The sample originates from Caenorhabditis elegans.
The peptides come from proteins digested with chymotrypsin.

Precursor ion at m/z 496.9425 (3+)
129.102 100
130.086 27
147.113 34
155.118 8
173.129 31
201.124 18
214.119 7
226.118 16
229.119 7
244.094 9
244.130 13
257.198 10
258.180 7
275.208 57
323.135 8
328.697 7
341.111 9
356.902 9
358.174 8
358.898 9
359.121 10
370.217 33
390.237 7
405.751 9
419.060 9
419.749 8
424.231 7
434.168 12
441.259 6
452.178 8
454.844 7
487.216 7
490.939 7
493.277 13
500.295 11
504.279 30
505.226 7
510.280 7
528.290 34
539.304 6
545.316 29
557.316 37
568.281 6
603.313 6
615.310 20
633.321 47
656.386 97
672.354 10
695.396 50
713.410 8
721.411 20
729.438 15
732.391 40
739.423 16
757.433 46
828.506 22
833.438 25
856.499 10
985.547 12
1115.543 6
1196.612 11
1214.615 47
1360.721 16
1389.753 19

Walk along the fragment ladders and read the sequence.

From precursor m/z 496.9425 and charge 3+, the neutral mass comes to 1487.806 Da.

From the C-terminus, the y series, with water plus one proton (19.018) as its origin:
y1 147.113: +128.095 = K
y2 275.208: +128.095 = K
y3 390.237: +115.029 = D
y4 504.279: +114.042 = N
y5 633.321: +129.042 = E
y6 732.391: +99.070 = V
y7 833.438: +101.047 = T
y ion 1389.753: +556.315 = unidentified residues
How far from the last y ion to MH+? 99.06 = V

b series read N-terminus first; origin at a proton (1.007):
b2 214.119: +213.112 = tentatively G + R, or N + V, order unknown
b3 370.217: +156.098 = R
b4 441.259: +71.042 = A
b5 528.290: +87.031 = S
b6 656.386: +128.096 = K
b7 757.433: +101.047 = T
b8 856.499: +99.066 = V
b9 985.547: +129.048 = E
b11 1214.615: +229.068 = tentatively D + N, order unknown
Last b -> MH+ - H2O (whole peptide): 256.19 = a gap consistent with K + K

From b 214.119, y 1389.753 and the neutral mass: 114.05 = N

Matched to VNRASKTVENDKK, 1487.806 Da calc.

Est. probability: 99%
Ion assignments: 147.11 y1; 275.21 y2; 390.24 y3; 504.28 y4; 633.32 y5; 732.39 y6; 833.44 y7; 1389.75 y12; 214.12 b2; 370.22 b3; 441.26 b4; 528.29 b5; 656.39 b6; 328.70 b6^2+; 757.43 b7; 856.50 b8; 985.55 b9; 493.28 b9^2+; 1214.62 b11; 129.10 y1-H2O; 130.09 y1-NH3; 257.20 y2-H2O; 258.18 y2-NH3; 244.13 y4-NH3^2+; 615.31 y5-H2O; 424.23 b4-NH3; 510.28 b5-H2O; 739.42 b7-H2O; 419.75 b8-H2O^2+; 1196.61 b11-H2O; 500.30 a5; 729.44 a7; 828.51 a8; 490.94 prec-H2O^3+; 173.13 int. TV-CO; 201.12 int. TV; 229.12 int. VE; 244.09 int. EN; 341.11 int. END-H2O; 358.17 int. NDK; 359.12 int. END; 487.22 int. ENDK